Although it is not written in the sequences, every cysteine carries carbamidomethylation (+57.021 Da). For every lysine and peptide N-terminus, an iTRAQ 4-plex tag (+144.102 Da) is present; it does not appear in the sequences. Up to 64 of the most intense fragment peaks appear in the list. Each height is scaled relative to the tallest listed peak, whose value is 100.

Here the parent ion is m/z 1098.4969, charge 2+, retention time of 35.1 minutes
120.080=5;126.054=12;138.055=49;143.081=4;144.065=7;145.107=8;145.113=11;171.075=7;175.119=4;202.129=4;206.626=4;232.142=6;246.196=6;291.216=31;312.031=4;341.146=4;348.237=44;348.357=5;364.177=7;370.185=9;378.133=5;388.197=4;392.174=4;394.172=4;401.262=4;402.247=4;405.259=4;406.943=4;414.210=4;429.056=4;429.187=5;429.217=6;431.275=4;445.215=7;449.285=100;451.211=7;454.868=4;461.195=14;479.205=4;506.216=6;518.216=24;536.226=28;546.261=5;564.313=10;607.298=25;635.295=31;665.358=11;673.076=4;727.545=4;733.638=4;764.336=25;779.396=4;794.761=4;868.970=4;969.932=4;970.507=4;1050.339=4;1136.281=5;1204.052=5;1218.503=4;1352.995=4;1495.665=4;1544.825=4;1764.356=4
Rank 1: SCSGVEFSTSGSSNTDTGK (confidence 99%)
Modified residues: only the fixed ones
Molecular formula: C82[13C]6H142N24[15N]2O37S
Monoisotopic mass: 2194.9892 Da
Cleavages seen: 12 of 18
Taxon: Homo sapiens
Measured neutral mass: 2194.979 Da
Order not shown by the fragments: F7-S13
Annotation:
  120.080 immonium F
  232.142 b1
  291.216 y1
  348.237 y2
  364.177 a2
  392.174 b2
  431.275 y3-H2O
  449.285 y3
  451.211 a3
  461.195 b3-H2O
  479.205 b3
  518.216 b4-H2O
  536.226 b4
  564.313 y4
  607.298 a5
  635.295 b5
  665.358 y5
  764.336 b6
  779.396 y6

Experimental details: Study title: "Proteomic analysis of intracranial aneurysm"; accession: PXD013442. Sample source (organism): Homo sapiens. The sample: material: brain vessel tissue; groups in itraq mix: control and three intracranial aneurysm subgroups (pooled). For digestion, trypsin was used. Spectra were acquired by HCD fragmentation; the instrument was LTQ Orbitrap.